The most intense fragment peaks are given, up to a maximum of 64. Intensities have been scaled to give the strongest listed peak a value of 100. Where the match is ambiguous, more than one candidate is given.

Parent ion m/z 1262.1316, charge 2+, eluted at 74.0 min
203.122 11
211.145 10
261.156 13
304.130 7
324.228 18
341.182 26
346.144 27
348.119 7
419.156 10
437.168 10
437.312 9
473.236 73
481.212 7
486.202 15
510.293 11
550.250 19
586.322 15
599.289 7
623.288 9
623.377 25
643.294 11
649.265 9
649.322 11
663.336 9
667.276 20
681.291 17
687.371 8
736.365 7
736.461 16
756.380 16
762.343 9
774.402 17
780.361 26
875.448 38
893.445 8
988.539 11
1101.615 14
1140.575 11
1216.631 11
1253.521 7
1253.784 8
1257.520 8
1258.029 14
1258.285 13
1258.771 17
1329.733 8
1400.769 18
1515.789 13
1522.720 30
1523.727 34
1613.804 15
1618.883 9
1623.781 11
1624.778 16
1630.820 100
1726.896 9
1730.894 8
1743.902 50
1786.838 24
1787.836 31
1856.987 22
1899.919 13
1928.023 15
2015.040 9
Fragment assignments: 261.156 (y2); 473.236 (y4); 586.322 (y5); 687.371 (y6); 774.402 (y7); 875.448 (y8); 988.539 (y9); 1101.615 (y10); 1329.733 (y12); 1400.769 (y13); 1515.789 (y14); 1630.820 (y15); 1743.902 (y16); 1856.987 (y17); 1928.023 (y18); 2015.040 (y19); 346.144 (b3); 667.276 (b6); 780.361 (b7); 893.445 (b8); 1613.804 (y15-NH3); 649.265 (b6-H2O); 762.343 (b7-H2O); 203.122 (a2); 211.145 (internal LP); 341.182 (internal PDK); 437.168 (internal DYSA)
Interpretation: MVDYSALIN[Deamidated]DALDLITSTLPDKN
ID confidence: confident
PTMs: deamidation on N9
Elemental formula: C110H179N25O40S
Calculated mass: 2522.2462 Da
Precursor error: +1.0 ppm

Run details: The sample under study is from Synechocystis sp. PCC 6803 substr. GT-I. Bead-beating lysis in 8 M urea/TEAB, DTT/CAA reduction-alkylation, Lys-C then trypsin digestion, C18 Sep-Pak cleanup; nanoLC on 50 cm C18 column, 90 min gradient, Q Exactive HF data-dependent Top 8 acquisition. Experimental condition: strain: PCC 6803 substrain GT-I; material: cells; medium: BG-11; setting: turbidostat photobioreactor, artificial day-night light regime, 7% CO2. Proteins were cut into peptides with trypsin. The peptide ions were fragmented by HCD; the mass spectrometer was Q Exactive HF.